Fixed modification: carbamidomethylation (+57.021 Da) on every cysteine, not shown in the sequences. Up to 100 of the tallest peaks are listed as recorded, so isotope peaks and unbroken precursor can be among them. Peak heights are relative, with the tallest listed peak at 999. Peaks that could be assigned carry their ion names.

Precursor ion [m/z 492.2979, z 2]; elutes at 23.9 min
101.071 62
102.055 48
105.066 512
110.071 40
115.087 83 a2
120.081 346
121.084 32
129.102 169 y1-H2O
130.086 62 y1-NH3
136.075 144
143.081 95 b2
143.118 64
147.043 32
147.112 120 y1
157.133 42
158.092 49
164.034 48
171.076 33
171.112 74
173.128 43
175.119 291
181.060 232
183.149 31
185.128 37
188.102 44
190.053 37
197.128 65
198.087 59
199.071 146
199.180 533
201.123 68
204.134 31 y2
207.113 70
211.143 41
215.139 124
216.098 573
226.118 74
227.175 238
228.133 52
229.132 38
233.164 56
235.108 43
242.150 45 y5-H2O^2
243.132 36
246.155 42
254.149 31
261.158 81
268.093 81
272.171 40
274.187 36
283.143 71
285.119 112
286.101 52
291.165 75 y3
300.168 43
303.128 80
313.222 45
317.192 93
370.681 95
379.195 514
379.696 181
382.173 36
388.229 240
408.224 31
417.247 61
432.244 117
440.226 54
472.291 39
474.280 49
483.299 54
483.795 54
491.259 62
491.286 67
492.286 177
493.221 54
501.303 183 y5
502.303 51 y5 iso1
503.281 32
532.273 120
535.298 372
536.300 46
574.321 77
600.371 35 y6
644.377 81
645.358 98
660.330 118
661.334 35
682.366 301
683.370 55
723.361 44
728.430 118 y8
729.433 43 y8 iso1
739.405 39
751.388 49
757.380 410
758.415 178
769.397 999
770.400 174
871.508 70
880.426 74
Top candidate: AALGAVPISGK
Certainty: fairly high, 90%
Monoisotopic mass: 982.5811 Da | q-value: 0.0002 | From protein: Tyrosine-protein kinase ABL2 (ABL2, P42684) | Position in protein: 1025-1035 | Species: Homo sapiens | Residues the ladder does not order: G4-A5, P7-I8

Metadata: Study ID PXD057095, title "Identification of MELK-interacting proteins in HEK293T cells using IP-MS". Species of origin: Homo sapiens. Conditions of this sample: strain: HEK293T; material: cell lysate; extract: anti-FLAG immunoprecipitate, 3×FLAG peptide eluate; time: 48 h after transfection. Enzymatic digestion was performed using trypsin. Spectra were recorded on Q Exactive HF using HCD fragmentation.